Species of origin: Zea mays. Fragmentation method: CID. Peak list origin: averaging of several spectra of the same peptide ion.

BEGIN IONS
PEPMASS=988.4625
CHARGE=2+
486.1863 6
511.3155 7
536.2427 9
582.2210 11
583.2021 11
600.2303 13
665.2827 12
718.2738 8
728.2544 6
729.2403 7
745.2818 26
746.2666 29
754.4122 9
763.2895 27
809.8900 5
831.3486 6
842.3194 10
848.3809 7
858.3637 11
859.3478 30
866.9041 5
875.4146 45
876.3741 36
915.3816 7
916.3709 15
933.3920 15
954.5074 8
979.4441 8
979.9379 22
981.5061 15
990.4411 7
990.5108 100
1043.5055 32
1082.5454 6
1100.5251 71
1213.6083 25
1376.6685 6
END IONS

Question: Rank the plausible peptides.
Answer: ENNQNYLGPAPLEEMTR
Estimated probability: 99%

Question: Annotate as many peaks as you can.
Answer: y4 536.2427; y5 665.2827; y7 875.4146; y9 1043.5055; y10 1100.5251; y11 1213.6083; y12 1376.6685; y14 2+ 809.8900; y15 2+ 866.9041; b4 486.1863; b5 600.2303; b6 763.2895; b7 876.3741; b8 933.3920; b5-H2O 582.2210; b5-NH3 583.2021; b6-H2O 745.2818; b6-NH3 746.2666; b7-H2O 858.3637; b7-NH3 859.3478; b8-H2O 915.3816; b8-NH3 916.3709; a7 848.3809; precursor-H2O 2+ 979.4441; precursor-NH3 2+ 979.9379

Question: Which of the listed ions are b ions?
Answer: b4, b5, b6, b7 and b8.

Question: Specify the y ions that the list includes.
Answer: y4, y5, y7, y9, y10, y11, y12, y14 and y15.

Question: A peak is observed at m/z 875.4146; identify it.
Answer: It is y7 at m/z 875.4146: the last 7 residues (PLEEMTR), charge 1+.